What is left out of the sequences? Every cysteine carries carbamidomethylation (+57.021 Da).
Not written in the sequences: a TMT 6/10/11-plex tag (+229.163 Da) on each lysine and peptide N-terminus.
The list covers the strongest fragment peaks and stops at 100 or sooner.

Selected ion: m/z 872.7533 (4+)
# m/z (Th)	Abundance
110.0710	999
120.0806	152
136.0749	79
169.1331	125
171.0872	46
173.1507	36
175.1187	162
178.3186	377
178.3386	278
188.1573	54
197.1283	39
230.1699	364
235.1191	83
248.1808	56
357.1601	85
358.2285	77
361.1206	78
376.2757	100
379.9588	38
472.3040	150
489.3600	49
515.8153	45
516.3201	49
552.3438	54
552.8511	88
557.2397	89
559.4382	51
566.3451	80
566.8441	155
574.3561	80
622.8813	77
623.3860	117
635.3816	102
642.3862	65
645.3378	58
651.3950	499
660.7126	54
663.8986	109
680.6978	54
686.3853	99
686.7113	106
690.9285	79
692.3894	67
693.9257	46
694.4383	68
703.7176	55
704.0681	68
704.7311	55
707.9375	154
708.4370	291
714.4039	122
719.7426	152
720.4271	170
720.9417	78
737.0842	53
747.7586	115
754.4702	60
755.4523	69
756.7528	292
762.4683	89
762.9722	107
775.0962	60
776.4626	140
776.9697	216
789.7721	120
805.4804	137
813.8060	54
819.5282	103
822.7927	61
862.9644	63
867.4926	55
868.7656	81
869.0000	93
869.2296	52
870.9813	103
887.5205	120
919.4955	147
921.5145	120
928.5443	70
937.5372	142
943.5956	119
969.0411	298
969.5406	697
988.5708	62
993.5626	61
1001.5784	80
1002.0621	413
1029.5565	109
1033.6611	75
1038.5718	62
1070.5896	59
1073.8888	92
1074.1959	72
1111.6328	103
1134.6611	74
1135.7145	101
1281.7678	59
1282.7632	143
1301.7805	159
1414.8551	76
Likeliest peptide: KQLDSTIGIHPVCAEVFTTLSVTKR
Conf.: 99%
Next best: none
Theoretical neutral mass: 3486.9841 Da; Mass error: -0.0 ppm; Cleavages seen: 15 of 24; Species: Homo sapiens; Precursor neutral mass: 3486.984 Da; Residues the ladder does not order: K1-D4, P11-V12, C13-A14, F17-T18, T19-L20, V22-K24
Ions assigned: 110.07: imm H; 120.08: imm F; 175.12: y1; 230.17: intact tag; 357.16: int PVC; 361.12: int CAE; 472.30: b4++; 515.82: b5++; 516.32: b5++ isotope; 557.24: int PVCAE; 559.44: a1; 566.35: b6++; 622.88: b7++; 623.39: b7++ isotope; 642.39: b8-H2O++; 651.40: b8++; 690.93: y10++; 707.94: b9++; 755.45: y11++; 776.46: b10++; 776.97: b10++ isotope; 819.53: y5; 870.98: y13++; 919.50: b21+++; 943.60: b4; 969.04: y15++; 1033.66: y7; 1281.77: y9; 1301.78: b8; 1414.86: b9

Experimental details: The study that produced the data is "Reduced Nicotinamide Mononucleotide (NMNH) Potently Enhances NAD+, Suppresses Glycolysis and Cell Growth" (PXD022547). The sample material stems from Homo sapiens. Recorded for this sample: material: cultured cells. Digest: trypsin. MS2 spectra: HCD, acquired on Orbitrap Fusion Lumos.